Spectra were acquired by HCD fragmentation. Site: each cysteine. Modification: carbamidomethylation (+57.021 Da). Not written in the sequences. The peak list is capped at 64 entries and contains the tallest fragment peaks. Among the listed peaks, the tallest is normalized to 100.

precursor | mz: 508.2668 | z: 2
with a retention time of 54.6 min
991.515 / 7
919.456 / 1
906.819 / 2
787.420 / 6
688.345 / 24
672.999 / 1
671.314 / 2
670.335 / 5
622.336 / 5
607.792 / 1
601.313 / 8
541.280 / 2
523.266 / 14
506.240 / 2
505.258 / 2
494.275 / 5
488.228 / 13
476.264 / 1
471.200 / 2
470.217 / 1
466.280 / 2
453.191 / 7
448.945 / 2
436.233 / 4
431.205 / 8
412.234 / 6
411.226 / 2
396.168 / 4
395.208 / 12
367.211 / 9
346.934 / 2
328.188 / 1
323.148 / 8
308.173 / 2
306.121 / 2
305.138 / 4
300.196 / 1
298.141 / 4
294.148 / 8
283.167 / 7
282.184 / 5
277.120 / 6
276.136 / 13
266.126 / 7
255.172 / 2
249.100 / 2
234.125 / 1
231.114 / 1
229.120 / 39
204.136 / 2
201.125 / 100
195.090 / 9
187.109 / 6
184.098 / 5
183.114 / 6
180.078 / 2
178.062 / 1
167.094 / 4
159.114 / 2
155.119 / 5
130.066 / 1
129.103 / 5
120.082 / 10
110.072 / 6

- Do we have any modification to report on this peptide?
  Yes. Reportable: deamidation on N1.

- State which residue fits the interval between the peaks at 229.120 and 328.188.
  That is a gap of 99.068, so it matches valine (V) (residue mass 99.068).

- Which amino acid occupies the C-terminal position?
  Phenylalanine (F)

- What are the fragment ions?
  294.15 y2 +QF, 431.21 y3 +H, 488.23 y4 +G, 601.31 y5 +L, 688.35 y6 +S, 787.42 y7 +V, 229.12 b2 +N(+0.98)L, 328.19 b3 +V, 276.14 y2-H2O, 277.12 y2-NH3, 470.22 y4-H2O, 471.20 y4-NH3, 670.34 y6-H2O, 671.31 y6-NH3, 201.13 a2, 300.20 a3, 159.11 internal VS-CO, 167.09 internal GH-CO, 187.11 internal VS, 195.09 internal GH, 266.13 internal HQ, 308.17 internal LGH, 323.15 internal GHQ, 395.21 internal SLGH, 436.23 internal LGHQ, 110.07 H immonium, 120.08 F immonium

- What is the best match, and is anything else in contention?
  N(+0.98)LVSLGHQF
Probability correct: 99%
Other candidates: none

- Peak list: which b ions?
  b2 and b3.

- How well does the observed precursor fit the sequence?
  Calculated m/z: 508.2640; error: +5.5 ppm.

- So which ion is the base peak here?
  Ion a2 is the peak at m/z 201.125: the first 2 residues (NL), charge 1+, minus CO.